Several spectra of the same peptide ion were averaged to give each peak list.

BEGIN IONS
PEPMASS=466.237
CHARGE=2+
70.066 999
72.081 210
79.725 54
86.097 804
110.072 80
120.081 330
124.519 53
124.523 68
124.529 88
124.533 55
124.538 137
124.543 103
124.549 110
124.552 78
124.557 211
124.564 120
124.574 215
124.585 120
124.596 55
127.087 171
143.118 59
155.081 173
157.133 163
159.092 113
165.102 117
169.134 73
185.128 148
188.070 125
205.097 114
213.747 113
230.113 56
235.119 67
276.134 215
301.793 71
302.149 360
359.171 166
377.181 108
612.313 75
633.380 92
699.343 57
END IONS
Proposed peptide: FQTPVGPW
Match confidence: confident
Modifications: none | Explained intensity: 47% | Bonds covered: 5 of 7 | Protein: Translocation and assembly module subunit TamB (tamB, P39321) | Taxon: Escherichia coli | Order not fixed by the main ion series: F1-Q2, P4-V5
Annotation: immonium P 70.066; immonium V 72.081; immonium F 120.081; internal GP-28 127.087; internal GP 155.081; immonium W 159.092; y1 205.097; internal QT 230.113; b2 276.134; y2 302.149; y3 359.171; b3 377.181; b6-18 612.313

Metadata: The sample derives from Escherichia coli. The experiment used HCD for fragmentation.